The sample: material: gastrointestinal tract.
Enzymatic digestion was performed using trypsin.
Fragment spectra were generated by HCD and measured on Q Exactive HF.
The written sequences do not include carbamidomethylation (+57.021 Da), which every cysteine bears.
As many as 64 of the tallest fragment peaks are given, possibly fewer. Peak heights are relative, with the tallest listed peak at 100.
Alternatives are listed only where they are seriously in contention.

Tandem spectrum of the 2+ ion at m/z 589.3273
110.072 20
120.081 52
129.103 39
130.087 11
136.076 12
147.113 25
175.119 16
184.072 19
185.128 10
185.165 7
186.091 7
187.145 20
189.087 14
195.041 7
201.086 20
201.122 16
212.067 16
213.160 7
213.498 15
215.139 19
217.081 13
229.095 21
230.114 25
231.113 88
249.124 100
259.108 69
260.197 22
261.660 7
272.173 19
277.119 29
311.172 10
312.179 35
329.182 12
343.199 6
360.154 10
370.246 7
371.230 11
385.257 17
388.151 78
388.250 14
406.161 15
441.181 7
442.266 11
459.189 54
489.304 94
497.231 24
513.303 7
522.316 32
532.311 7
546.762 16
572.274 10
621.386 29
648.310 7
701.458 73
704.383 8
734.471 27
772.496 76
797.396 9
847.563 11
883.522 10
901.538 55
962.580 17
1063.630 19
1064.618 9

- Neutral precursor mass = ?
  By the relation M = (m/z − 1.00728) × 2, M is 1176.640 Da.

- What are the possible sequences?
  EFEALVTQIK
Posterior probability: 0.99
Not ruled out: none found

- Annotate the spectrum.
  y1+ (147.113); y2+ (260.197); y4+ (489.304); y6+ (701.458); y7+ (772.496); y8+ (901.538); b2+ (277.119); b3+ (406.161); y1-H2O+ (129.103); y1-NH3+ (130.087); y3-H2O+ (370.246); y3-NH3+ (371.230); y8-H2O+ (883.522); y8-H2O++ (442.266); b2-H2O+ (259.108); b3-H2O+ (388.151); b4-H2O+ (459.189); b5-H2O+ (572.274); a2+ (249.124); internal AL (185.128); internal LV-CO (185.165); internal EA (201.086); internal VT (201.122); internal LV (213.160); internal TQ (230.114); internal VTQ-H2O (311.172); internal VTQ (329.182); internal TQI (343.199); imm F (120.081)

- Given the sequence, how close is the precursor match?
  That is an error of +0.9 ppm, since the calculated m/z is 589.3268.